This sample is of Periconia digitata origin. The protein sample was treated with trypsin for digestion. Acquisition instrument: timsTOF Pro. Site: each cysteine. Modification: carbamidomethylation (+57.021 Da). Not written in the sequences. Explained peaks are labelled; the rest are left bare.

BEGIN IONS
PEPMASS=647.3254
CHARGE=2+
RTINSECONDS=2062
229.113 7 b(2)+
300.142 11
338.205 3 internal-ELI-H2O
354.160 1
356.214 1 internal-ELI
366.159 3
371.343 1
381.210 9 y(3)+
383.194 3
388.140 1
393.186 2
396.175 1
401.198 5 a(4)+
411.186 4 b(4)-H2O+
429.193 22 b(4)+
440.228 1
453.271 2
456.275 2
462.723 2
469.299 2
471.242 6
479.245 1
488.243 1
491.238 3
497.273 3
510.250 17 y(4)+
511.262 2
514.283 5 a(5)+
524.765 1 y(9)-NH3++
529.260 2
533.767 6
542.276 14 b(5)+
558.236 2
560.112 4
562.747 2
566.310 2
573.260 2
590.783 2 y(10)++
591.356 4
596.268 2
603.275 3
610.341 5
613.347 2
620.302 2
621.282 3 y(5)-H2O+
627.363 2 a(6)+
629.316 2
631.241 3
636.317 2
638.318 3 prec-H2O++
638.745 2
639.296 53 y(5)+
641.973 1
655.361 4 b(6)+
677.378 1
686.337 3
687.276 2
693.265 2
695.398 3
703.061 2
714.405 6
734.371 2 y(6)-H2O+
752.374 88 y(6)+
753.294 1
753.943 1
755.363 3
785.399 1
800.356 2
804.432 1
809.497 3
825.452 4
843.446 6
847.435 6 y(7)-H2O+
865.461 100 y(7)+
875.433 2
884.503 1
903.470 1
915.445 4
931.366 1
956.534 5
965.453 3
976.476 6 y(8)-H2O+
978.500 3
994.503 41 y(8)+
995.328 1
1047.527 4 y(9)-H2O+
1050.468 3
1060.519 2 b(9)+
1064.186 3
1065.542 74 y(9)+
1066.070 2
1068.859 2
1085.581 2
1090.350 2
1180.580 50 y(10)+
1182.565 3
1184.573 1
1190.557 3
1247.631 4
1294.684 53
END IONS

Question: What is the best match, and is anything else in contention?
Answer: LDAELIEEFSK
Probability: 99%